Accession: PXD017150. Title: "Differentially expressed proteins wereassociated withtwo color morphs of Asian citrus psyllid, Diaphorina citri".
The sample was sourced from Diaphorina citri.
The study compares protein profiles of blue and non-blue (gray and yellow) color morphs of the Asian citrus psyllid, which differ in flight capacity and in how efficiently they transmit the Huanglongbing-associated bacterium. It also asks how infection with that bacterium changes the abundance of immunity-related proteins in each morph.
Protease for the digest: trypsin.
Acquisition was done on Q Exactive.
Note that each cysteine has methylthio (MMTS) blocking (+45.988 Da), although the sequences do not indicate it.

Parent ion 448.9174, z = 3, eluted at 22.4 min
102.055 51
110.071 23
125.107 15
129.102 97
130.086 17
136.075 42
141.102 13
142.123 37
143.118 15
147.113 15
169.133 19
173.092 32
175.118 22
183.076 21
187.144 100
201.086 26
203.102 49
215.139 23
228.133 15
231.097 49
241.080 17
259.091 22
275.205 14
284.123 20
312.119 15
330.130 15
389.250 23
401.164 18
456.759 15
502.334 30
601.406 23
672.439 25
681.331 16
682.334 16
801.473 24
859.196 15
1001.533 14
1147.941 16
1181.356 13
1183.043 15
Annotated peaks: 102.055: E immonium | 129.102: y1-H2O+ | 130.086: y1-NH3+ | 147.113: y1+ | 187.144: a2+ | 215.139: b2+ | 275.205: y2+ | 312.119: internal-EAE-H2O | 330.130: internal-EAE | 389.250: y3+ | 401.164: internal-AEEA | 456.759: y8-H2O++ | 502.334: y4+ | 601.406: y5+ | 672.439: y6+
Best candidate: LTEAEEAVLNKK, probability 99%
Molecular formula: C58H101N15O21; Theoretical neutral mass: 1343.7296 Da; Share of listed intensity explained: 46%; Bonds covered: 7 of 11; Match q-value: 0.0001; Species: Diaphorina citri; Observed mass: 1343.730 Da; Order not shown by the fragments: L1-T2, E3-E6